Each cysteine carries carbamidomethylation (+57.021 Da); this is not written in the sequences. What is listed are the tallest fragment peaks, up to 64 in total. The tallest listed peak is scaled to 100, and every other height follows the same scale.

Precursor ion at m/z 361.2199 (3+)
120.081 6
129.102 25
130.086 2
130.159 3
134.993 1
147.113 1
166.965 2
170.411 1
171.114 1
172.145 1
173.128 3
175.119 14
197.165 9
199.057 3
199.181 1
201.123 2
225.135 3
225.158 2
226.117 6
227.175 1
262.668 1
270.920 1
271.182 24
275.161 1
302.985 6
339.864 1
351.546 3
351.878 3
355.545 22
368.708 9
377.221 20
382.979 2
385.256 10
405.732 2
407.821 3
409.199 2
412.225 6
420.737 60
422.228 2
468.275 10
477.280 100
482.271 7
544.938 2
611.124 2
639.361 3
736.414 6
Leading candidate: KLSPDRPIR, near certain, 99%
Modified residues: none; Chemical formula: C47H84N16O13; Monoisotopic mass: 1080.6404 Da; Error: -2.3 ppm; Matched intensity: 76%; Cleavages seen: 6 of 8; Source protein: Polypeptide N-acetylgalactosaminyltransferase 16 (GALNT16, Q8N428); Position in protein: 98-106; Neutral mass: 1080.638 Da; Stretches of unproven order: P4-D5, P7-I8
Peak identities:
m/z 477.28: y8 2+
m/z 420.74: y7 2+
m/z 271.18: y4 2+
m/z 355.55: precursor-NH3 3+
m/z 377.22: y6 2+
m/z 175.12: y1
m/z 385.26: y3
m/z 468.28: y8-H2O 2+
m/z 368.71: y6-NH3 2+
m/z 482.27: DRPI internal
m/z 412.23: y7-NH3 2+
m/z 736.41: y6-NH3
m/z 639.36: y5-NH3
m/z 173.13: LS-CO internal
m/z 201.12: LS internal
m/z 225.16: b2-NH3
m/z 262.67: y4-NH3 2+

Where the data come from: The sample is from Homo sapiens. Fragmentation = HCD.